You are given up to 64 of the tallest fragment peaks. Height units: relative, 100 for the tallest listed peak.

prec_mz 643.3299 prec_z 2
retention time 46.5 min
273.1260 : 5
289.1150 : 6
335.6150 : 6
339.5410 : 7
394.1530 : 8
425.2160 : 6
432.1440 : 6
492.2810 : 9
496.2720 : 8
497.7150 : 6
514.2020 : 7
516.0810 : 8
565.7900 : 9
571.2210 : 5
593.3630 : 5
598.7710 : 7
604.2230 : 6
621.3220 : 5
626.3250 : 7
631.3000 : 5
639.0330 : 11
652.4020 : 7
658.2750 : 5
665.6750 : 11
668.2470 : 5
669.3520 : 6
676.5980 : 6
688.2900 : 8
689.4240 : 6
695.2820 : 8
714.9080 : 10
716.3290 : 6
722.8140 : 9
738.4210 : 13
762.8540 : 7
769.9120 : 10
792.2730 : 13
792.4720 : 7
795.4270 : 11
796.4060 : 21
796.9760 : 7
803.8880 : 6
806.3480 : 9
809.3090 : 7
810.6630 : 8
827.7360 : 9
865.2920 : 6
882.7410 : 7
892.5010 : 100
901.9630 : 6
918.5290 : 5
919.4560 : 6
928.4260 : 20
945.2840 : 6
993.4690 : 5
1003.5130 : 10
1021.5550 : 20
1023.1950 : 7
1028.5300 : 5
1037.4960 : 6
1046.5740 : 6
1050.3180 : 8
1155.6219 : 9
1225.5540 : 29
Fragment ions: 394.15 (b3), 492.28 (y4), 695.28 (b6), 738.42 (y6), 795.43 (y7), 892.50 (y8), 1003.51 (y9-H2O), 1021.56 (y9)
Rank 1: TYEPGFVGIRF, high
Mods: none; Chemical formula: C62H88N14O16; Theoretical neutral mass: 1284.6503 Da; Intensity explained: 29%; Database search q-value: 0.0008; Protein: DNA-directed RNA polymerase II subunit RPB9 (POLR2I, P36954); Position in protein: 6-16; Protein's organism: Homo sapiens; Precursor neutral mass: 1284.645 Da

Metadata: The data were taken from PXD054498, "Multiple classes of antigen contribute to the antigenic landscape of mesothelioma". Sample: Homo sapiens. Sample conditions: material: pleural effusion cells; clinical group: epithelioid malignant pleural mesothelioma; extract: HLA class I peptides (W6/32 immunoprecipitation). Peptides analyzed as is, no protease digest. Instrument used: Bruker Daltonics timsTOF series.